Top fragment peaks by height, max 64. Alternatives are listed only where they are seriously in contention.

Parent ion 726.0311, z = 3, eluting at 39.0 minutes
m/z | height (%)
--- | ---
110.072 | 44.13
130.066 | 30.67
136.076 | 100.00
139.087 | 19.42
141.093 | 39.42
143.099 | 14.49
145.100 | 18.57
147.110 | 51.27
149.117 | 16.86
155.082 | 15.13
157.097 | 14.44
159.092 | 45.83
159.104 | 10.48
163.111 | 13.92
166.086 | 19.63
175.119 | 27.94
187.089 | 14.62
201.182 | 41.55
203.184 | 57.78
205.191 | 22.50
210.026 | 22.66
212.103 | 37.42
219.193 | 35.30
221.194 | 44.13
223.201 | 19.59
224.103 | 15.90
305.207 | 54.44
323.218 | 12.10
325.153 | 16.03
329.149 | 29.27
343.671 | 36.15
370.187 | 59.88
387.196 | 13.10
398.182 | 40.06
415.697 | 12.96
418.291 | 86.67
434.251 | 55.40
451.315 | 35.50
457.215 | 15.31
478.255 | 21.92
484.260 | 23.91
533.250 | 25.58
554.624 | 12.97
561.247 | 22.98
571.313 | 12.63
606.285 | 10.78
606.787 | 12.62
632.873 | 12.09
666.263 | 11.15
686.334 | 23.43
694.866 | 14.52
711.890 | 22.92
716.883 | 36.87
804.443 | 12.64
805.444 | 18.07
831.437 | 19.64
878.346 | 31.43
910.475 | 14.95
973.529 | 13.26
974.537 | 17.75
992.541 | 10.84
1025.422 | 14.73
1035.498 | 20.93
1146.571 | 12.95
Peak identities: {"y1": 166.086, "y2": 329.149, "b1": 434.251, "b2": 571.313, "b3": 686.334, "b3^2": 343.671, "b4^2": 387.196, "b5^2": 415.697, "b11^2": 831.437, "b6-H2O^2": 457.215, "b8-H2O^2": 716.883, "internal-PGG": 212.103, "internal-PGGW": 398.182, "internal-PGGWY": 561.247, "immonium H": 110.072, "immonium Y": 136.076, "immonium W": 159.092}
Top hit: [iTRAQ8plex]-EHDSGTSK[iTRAQ8plex]PGGWYF
Conf.: 0.99
Molecular formula: C85[13C]14H142N24[15N]2O29
Cleavages seen: 8 of 13
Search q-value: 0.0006

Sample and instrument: The sample is from Penaeus vannamei. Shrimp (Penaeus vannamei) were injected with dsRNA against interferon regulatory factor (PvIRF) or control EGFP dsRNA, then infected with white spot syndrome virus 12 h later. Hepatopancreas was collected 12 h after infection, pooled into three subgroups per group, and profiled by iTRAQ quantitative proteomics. Conditions of this sample: material: hepatopancreas; treatment: white spot syndrome virus infection; time: 12 h post infection. Peptides were generated by digestion with trypsin. MS used: Q Exactive HF.